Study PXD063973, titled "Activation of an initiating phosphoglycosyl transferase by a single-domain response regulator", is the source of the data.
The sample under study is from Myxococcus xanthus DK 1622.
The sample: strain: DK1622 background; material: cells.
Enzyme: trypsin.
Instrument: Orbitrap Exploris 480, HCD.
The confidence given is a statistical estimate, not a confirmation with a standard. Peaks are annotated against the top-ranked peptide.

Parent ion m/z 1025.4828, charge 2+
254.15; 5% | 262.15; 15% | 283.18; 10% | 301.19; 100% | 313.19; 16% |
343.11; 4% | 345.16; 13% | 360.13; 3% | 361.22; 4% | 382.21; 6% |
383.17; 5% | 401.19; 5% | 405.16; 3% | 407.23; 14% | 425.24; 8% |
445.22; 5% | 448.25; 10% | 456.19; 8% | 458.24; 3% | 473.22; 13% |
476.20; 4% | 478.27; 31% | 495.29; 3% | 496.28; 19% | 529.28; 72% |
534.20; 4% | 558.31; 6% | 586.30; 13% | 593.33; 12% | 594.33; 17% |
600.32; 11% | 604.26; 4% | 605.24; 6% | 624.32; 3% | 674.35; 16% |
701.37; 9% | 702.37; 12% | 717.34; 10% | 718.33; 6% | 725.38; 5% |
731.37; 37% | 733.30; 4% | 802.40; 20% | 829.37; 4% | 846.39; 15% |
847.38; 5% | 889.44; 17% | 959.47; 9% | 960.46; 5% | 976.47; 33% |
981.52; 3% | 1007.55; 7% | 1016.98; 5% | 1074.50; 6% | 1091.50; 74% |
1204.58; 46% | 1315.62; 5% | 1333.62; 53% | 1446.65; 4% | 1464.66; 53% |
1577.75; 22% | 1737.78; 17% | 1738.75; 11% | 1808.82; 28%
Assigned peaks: 262.15 y(2) +SR; 361.22 y(3) +V; 448.25 y(4) +S; 674.35 y(6) +PE; 731.37 y(7) +G; 802.40 y(8) +A; 889.44 y(9) +S; 445.22 y(9)^2+; 976.47 y(10) +S; 1091.50 y(11) +D; 1204.58 y(12) +I; 1333.62 y(13) +E; 1464.66 y(14) +M; 1577.75 y(15) +L; 1737.78 y(16) +C(+57.02); 1808.82 y(17) +A; 313.19 b(3) +LQA; 473.22 b(4) +C(+57.02); 586.30 b(5) +L; 717.34 b(6) +M; 846.39 b(7) +E; 959.47 b(8) +I; 1074.50 b(9) +D; 1315.62 y(13)-H2O; 1446.65 y(14)-H2O; 456.19 b(4)-NH3; 829.37 b(7)-NH3; 558.31 a(5); 345.16 AC(+57.02)L internal; 360.13 QAC(+57.02) internal; 405.16 C(+57.02)LM internal; 476.20 AC(+57.02)LM internal; 534.20 C(+57.02)LME internal
Candidate peptides: {"LQAC(+57.02)LMEIDSSAGPESVSR": "99%"}
Mods: carbamidomethylation on C4
Monoisotopic mass: 2048.9507 Da
Share of listed intensity explained: 59%
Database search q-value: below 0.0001
Protein: Serine/threonine protein kinase (MXAN_6570, Q1CY31)
Location: 310-328
Measured neutral mass: 2048.951 Da
Order not fixed by the main ion series: L1-Q2, P14-E15, S18-R19